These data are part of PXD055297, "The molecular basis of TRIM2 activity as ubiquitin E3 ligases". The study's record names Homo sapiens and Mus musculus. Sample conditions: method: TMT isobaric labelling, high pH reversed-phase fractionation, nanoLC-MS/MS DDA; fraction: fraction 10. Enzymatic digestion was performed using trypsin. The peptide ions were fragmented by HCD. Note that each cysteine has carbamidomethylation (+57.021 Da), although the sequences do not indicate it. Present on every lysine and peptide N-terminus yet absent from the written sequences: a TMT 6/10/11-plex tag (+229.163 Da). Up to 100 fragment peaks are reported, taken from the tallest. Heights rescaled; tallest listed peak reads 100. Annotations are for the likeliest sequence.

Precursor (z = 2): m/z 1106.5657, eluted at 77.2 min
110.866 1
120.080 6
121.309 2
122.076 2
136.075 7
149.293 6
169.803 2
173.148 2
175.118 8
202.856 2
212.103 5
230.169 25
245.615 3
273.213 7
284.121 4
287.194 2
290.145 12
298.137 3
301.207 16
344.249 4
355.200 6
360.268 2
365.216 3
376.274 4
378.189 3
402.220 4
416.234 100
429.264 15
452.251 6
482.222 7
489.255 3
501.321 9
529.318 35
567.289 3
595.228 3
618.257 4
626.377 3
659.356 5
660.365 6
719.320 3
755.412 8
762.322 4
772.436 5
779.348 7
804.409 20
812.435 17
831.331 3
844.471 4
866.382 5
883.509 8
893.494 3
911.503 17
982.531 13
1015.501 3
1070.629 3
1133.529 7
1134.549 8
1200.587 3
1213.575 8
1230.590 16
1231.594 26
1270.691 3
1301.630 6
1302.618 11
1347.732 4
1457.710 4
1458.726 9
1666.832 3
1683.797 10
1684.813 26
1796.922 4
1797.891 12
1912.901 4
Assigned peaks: b2 at 416.234, b3 at 529.318, tag ion at 230.169, b7 at 911.503, b6 at 812.435, b1 at 301.207, y11 at 1230.590, b8 at 982.531, y16 at 1683.797, a3 at 501.321, y1 at 175.118, y11-NH3 at 1213.575, b5 at 755.412, a7 at 883.509, a1 at 273.213, y10 at 1133.529, y6 at 779.348, y3 at 482.222, internal PGLS at 355.200, y12 at 1301.630, imm. F at 120.080, internal PPGLS at 452.251, y7 at 866.382, y6-NH3 at 762.322, internal PEG at 284.121, y14 at 1457.710, b7-H2O at 893.494, internal PAE at 298.137, b4 at 626.377, internal VAPP at 365.216
Peptide candidates: {"ADLPEGVAPPGLSPAEFCR": "confident, 99%"}
Mods: only the fixed ones; Formula: C95[13C]4H155N24[15N]O30S; Calculated monoisotopic mass: 2211.1197 Da; Cleavages seen: 13 of 18; Residues whose order the peaks leave open: P10-L12, P14-E16, F17-C18